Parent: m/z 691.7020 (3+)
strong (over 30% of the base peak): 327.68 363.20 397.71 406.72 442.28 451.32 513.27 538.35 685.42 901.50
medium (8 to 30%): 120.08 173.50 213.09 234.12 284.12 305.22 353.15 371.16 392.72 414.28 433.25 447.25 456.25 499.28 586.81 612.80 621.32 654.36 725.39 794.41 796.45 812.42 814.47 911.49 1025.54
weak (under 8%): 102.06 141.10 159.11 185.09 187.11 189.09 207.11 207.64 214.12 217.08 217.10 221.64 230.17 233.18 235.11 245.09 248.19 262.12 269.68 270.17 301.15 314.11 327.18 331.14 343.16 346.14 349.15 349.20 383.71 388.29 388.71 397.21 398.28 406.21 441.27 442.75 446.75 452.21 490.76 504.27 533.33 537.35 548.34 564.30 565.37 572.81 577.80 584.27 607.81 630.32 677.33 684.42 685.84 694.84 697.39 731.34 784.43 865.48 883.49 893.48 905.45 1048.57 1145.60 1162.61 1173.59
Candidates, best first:
1) [+304.2071]-HPDASVNFSEFSK[+304.2071] - 99%
Mods: a TMTpro tag on the N-terminus and a TMTpro tag on K13
Chemical formula: C81[13C]14H143N19[15N]4O28
Theoretical neutral mass: 2072.0824 Da
Mass error: +0.9 ppm
Matched intensity: 86%
Bonds covered: 12 of 12
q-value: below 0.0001
Assignments:
102.06 → imm E
120.08 → imm F
159.11 → int. SV-28
185.09 → int. PD-28
187.11 → int. SV
189.09 → int. SE-28
207.11 → int. FS-28
213.09 → int. PD
214.12 → int. VN
217.08 → int. SE
217.10 → int. FS-18
221.64 → b1^2+
234.12 → int. NF-28
235.11 → int. FS
262.12 → int. NF
269.68 → y2^2+
270.17 → b2^2+
284.12 → int. PDA
301.15 → int. SVN
305.22 → cleaved tag
327.68 → b3^2+
331.14 → int. NFS-18
349.15 → int. NFS
363.20 → b4^2+
371.16 → int. PDAS
397.71 → b5-18^2+
406.72 → b5^2+
414.28 → a1
442.28 → b1
447.25 → b6-18^2+
451.32 → y1
456.25 → b6^2+
504.27 → b7-18^2+
513.27 → b7^2+
538.35 → y2
572.81 → y7-18^2+
577.80 → b8-18^2+
584.27 → int. PDASVN
586.81 → b8^2+
621.32 → b9-18^2+
630.32 → b9^2+
654.36 → b3
685.42 → y3
685.84 → b10-18^2+
694.84 → b10^2+
697.39 → a4
725.39 → b4
784.43 → a5
794.41 → b5-18
796.45 → y4-18
812.42 → b5
814.47 → y4
883.49 → y5-18
893.48 → b6-18
901.50 → y5
911.49 → b6
1025.54 → b7
1048.57 → y6
1162.61 → y7

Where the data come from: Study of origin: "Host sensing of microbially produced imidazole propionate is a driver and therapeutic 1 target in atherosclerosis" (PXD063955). Sample from Mus musculus. Digest: trypsin. Instrument: Orbitrap Fusion (fragmentation by HCD).